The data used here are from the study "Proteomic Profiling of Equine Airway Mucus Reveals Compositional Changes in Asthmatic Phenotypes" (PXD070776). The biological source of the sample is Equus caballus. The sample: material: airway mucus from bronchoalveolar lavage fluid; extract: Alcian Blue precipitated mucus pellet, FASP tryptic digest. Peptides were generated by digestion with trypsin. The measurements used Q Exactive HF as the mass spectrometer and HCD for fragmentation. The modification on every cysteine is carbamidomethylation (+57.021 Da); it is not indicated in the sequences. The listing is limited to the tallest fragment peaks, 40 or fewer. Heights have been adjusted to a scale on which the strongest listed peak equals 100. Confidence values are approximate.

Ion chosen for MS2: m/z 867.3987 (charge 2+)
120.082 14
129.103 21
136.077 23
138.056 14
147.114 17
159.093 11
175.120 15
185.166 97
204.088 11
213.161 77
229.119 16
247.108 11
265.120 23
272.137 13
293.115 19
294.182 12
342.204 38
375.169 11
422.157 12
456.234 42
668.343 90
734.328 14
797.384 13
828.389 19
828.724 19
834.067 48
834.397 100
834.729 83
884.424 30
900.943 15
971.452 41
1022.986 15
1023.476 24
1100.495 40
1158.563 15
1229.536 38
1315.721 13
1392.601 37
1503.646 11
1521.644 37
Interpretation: IVEYEESSEPNYFK
Probability: 90%
Elemental formula: C79H112N16O28; Precursor mass error: -0.2 ppm; Intensity explained: 60%; Order not fixed by the main ion series: I1-V2, P10-Y12
Fragment matches: 185.166 is a2 | 668.343 is y5 | 213.161 is b2 | 971.452 is y8 | 1100.495 is y9 | 342.204 is b3 | 1229.536 is y10 | 1392.601 is y11 | 1521.644 is y12 | 884.424 is y7 | 265.120 is internal-EY-CO | 136.077 is imm. Y | 129.103 is y1-H2O | 293.115 is internal-EY | 147.114 is y1 | 229.119 is internal-VE | 120.082 is imm. F | 797.384 is y6 | 294.182 is y2 | 422.157 is internal-EYE | 1503.646 is y12-H2O | 375.169 is internal-PNY